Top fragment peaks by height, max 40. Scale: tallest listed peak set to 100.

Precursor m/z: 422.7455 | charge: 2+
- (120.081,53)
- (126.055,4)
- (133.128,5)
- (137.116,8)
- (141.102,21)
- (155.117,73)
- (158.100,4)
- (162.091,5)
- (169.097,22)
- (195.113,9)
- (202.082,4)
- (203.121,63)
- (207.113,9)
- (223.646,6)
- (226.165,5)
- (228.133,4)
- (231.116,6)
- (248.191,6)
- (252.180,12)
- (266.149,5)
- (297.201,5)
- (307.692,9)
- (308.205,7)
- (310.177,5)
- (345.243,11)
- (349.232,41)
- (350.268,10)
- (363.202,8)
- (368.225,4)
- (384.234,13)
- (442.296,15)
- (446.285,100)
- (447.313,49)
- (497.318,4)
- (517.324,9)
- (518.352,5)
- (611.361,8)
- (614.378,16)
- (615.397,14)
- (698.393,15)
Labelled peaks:
* 252.180 = y(2)
* 349.232 = y(3)
* 446.285 = y(4)
* 223.646 = y(4)^2
* 517.324 = y(5)
* 614.378 = y(6)
* 307.692 = y(6)^2
* 231.116 = b(2)
* 137.116 = y(1)-H2O
* 203.121 = a(2)
* 266.149 = int(PAP)
* 363.202 = int(PAPP)
What it could be:
1) VMPAPPPK[Label:13C(6)15N(2)]: 0.99
Molecular formula: C33[13C]6H65N7[15N]2O9S | Calculated monoisotopic mass: 843.4768 Da | Mass error: -0.4 ppm | Intensity explained: 42% | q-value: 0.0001 | From protein: Eukaryotic translation initiation factor 4B (EIF4B, P23588) | Taxon: Homo sapiens | Measured neutral mass: 843.476 Da | Stretches of unproven order: V1-M2, P7-K8

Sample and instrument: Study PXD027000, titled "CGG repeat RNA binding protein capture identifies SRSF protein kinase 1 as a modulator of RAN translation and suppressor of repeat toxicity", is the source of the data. The material is from Homo sapiens. Experimental condition: strain: HEK293T; material: cells; extract: FLAG pull-down of PP7-tagged RNA. Proteolytic enzyme: trypsin. Measured on Orbitrap Fusion (HCD).